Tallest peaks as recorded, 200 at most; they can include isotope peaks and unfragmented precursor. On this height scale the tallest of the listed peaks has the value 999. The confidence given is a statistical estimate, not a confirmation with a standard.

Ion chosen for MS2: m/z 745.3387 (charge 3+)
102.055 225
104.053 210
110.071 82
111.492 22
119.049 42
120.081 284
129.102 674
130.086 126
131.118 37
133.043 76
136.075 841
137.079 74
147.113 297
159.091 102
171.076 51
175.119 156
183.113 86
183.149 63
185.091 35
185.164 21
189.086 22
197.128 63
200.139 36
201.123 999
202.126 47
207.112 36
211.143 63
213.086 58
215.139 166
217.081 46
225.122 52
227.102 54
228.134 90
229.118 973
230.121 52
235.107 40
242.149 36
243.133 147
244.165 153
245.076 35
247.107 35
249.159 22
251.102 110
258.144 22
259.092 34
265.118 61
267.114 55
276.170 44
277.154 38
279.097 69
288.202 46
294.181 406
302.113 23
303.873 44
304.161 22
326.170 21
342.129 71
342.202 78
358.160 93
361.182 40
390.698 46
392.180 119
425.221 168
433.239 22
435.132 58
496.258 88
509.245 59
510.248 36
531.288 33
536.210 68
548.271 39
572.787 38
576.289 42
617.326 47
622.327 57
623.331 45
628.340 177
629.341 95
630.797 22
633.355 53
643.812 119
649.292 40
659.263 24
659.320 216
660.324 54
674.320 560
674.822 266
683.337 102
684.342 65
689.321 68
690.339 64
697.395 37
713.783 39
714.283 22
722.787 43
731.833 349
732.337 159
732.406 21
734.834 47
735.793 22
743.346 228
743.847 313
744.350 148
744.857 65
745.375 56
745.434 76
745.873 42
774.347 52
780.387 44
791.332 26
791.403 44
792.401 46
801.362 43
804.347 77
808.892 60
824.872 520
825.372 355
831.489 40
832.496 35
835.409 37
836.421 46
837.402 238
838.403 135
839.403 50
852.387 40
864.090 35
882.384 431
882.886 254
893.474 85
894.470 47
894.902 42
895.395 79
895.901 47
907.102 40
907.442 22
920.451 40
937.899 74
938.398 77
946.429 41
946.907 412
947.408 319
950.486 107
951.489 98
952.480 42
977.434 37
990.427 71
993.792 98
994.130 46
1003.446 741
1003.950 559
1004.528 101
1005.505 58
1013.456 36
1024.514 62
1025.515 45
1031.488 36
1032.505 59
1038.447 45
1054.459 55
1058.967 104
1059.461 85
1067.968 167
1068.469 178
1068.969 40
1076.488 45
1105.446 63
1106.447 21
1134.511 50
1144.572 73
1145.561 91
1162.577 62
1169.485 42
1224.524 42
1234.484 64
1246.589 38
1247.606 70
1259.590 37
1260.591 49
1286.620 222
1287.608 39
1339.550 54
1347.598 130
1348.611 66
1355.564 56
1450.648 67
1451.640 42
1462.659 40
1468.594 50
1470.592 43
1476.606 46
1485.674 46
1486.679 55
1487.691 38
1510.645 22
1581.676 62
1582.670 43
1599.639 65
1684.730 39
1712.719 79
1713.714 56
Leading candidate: VELEDWN(deam)GRTSTADYAMFK, 99%
Mods: deamidation on N7
Molecular formula: C98H144N24O34S
Precursor error: -2.5 ppm
Explained intensity: 59%
Backbone bonds with an ion: 15 of 18
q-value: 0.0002
Taxon: Homo sapiens
What each peak is: 147.113 -> y1, 294.181 -> y2, 425.221 -> y3, 496.258 -> y4, 659.320 -> y5, 774.347 -> y6, 946.429 -> y8, 1134.511 -> y10, 674.320 -> y12^2+, 1462.659 -> y13, 731.833 -> y13^2+, 824.872 -> y14^2+, 882.384 -> y15^2+, 946.907 -> y16^2+, 1003.446 -> y17^2+, 1067.968 -> y18^2+, 229.118 -> b2, 342.202 -> b3, 129.102 -> y1-H2O, 130.086 -> y1-NH3, 276.170 -> y2-H2O, 277.154 -> y2-NH3, 937.899 -> y16-H2O^2+, 1058.967 -> y18-H2O^2+, 201.123 -> a2, 171.076 -> TS-H2O internal, 189.086 -> TS internal, 207.112 -> YA-CO internal, 215.139 -> EL-CO internal, 217.081 -> ED-CO internal, 225.122 -> EL-H2O internal, 235.107 -> YA internal, 243.133 -> EL internal, 245.076 -> ED internal, 251.102 -> DY-CO internal, 279.097 -> DY internal, 302.113 -> DW internal, 358.160 -> LED internal, 102.055 -> E immonium, 104.053 -> M immonium, 120.081 -> F immonium, 136.075 -> Y immonium, 159.091 -> W immonium, 137.079 -> Y immonium 13C, 202.126 -> a2 13C, 230.121 -> b2 13C, 660.324 -> y5 13C, 674.822 -> y12^2+ 13C, 732.337 -> y13^2+ 13C, 825.372 -> y14^2+ 13C, 882.886 -> y15^2+ 13C, 938.398 -> y16-H2O^2+ 13C, 947.408 -> y16^2+ 13C, 1003.950 -> y17^2+ 13C, 1059.461 -> y18-H2O^2+ 13C, 1068.469 -> y18^2+ 13C, 1068.969 -> y18^2+ 13C2

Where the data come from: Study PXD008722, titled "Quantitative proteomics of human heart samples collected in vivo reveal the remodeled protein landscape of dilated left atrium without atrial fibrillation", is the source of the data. Taxon: Homo sapiens. Sample details: material: right atrium biopsy; clinical group: mitral valve regurgitation; fraction: 12. Protease for the digest: trypsin. Data were collected with HCD fragmentation on Q Exactive.